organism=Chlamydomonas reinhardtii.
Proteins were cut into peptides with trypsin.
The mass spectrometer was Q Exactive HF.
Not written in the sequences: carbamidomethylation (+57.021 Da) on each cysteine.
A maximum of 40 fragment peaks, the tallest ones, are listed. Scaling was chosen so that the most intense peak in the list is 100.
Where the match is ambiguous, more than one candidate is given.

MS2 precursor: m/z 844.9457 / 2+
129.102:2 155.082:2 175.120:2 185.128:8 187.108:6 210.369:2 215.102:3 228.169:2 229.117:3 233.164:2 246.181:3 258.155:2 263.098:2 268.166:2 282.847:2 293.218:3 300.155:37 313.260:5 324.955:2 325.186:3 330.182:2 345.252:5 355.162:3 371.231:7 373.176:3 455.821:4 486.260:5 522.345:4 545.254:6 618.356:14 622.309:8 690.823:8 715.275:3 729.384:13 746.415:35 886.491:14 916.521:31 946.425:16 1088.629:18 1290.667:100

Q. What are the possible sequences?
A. ALDVSDTAAVQSWVVK (0.99)

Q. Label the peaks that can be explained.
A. y1-H2O+ (129.102), b2+ (185.128), int(VS) (187.108), int(DV) (215.102), y2-H2O+ (228.169), int(LD) (229.117), y2+ (246.181), b3+ (300.155), y3+ (345.252), b5+ (486.260), y5+ (618.356), y6-NH3+ (729.384), y6+ (746.415), y8+ (916.521), y10+ (1088.629), y12+ (1290.667)

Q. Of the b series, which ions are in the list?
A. b2, b3 and b5.